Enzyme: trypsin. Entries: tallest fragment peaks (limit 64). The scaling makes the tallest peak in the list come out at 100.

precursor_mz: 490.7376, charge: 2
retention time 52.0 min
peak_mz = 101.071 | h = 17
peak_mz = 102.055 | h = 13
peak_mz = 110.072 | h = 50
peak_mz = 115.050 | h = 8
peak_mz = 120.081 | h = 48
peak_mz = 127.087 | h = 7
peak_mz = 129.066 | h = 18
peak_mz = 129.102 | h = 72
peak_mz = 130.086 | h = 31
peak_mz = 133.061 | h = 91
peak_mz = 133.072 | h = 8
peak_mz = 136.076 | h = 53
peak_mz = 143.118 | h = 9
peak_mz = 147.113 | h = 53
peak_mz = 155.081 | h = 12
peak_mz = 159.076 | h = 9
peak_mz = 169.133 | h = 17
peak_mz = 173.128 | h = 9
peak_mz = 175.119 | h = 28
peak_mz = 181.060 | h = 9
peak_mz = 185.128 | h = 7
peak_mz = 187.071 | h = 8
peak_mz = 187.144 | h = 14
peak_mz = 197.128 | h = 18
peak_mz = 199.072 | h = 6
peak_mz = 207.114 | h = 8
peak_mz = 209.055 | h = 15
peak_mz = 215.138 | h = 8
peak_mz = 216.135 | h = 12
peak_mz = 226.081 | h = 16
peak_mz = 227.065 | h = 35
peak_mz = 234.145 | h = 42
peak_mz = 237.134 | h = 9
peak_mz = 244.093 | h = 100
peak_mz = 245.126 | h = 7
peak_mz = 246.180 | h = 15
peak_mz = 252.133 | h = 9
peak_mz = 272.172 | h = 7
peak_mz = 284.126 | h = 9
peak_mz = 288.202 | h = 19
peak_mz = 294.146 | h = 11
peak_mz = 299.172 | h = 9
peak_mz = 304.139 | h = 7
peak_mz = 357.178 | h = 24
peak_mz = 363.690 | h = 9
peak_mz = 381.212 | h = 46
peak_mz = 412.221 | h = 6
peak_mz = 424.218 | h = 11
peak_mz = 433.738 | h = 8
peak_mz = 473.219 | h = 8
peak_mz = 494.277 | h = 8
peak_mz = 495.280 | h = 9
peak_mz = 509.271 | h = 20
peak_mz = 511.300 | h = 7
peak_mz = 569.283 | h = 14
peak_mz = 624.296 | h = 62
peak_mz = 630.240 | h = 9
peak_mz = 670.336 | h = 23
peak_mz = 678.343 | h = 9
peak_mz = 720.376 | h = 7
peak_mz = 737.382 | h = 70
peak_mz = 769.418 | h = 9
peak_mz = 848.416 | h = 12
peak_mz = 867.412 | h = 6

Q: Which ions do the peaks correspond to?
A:
* 147.113 = y1
* 234.145 = y2
* 381.212 = y3
* 509.271 = y4
* 624.296 = y5
* 737.382 = y6
* 244.093 = b2
* 357.178 = b3
* 129.102 = y1-18
* 130.086 = y1-17
* 216.135 = y2-18
* 304.139 = y5-17^2
* 848.416 = y7-17
* 424.218 = y7-18^2
* 226.081 = b2-18
* 227.065 = b2-17
* 101.071 = immonium Q
* 120.081 = immonium F

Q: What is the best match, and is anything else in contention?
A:
#1 DQIDQFSK - very strong

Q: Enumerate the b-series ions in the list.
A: b2 and b3.

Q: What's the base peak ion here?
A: At m/z 244.093 the ion is b2, which denotes the first 2 residues (DQ), charge 1+.

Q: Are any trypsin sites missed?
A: It has none.

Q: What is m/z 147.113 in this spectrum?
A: At m/z 147.113: y1, corresponding to the last residue (K), charge 1+.